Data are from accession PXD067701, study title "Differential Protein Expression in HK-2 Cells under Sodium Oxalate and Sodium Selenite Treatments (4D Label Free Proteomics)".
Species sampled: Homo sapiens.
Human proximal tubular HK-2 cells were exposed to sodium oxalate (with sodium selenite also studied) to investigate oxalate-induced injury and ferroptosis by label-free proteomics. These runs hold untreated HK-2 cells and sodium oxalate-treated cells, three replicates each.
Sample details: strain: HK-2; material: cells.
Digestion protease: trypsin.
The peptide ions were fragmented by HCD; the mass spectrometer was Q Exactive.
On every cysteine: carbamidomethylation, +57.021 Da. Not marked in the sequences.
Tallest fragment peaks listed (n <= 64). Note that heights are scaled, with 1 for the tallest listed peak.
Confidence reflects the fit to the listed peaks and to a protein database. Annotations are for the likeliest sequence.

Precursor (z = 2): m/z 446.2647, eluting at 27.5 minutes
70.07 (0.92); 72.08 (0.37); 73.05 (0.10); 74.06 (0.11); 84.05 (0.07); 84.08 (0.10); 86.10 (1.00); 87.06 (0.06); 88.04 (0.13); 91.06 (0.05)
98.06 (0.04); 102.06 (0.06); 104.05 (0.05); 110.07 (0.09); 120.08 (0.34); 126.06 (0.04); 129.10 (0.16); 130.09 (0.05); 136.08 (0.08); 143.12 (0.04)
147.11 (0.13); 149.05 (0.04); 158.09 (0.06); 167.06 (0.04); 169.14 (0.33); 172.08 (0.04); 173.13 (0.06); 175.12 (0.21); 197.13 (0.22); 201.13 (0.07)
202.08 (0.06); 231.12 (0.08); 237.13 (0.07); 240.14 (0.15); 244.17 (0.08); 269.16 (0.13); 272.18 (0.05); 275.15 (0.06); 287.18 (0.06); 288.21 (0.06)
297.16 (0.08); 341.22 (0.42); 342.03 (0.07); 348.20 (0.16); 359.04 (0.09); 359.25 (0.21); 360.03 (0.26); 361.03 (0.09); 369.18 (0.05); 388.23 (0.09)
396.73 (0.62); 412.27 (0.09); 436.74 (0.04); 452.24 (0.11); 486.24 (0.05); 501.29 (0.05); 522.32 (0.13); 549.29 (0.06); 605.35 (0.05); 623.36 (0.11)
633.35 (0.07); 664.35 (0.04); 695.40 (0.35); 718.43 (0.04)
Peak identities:
70.07 → P immonium
72.08 → V immonium
84.08 → K-NH3 immonium
129.10 → y1-H2O
130.09 → y1-NH3
147.11 → y1
169.14 → a2
197.13 → b2
244.17 → y2
341.22 → y3
348.20 → y6 2+
396.73 → y7 2+
549.29 → internal-PPWAP
695.40 → y6
Peptide call: VPPWAPPK
Certainty: highly likely, 90%
Modified residues: none
Monoisotopic mass: 890.5014 Da
Bonds covered: 5 of 7
Source protein: Large ribosomal subunit protein mL45 (MRPL45, Q9BRJ2)
Location: 266-273
Observed mass: 890.515 Da
Cleavage: one end was not made by the enzyme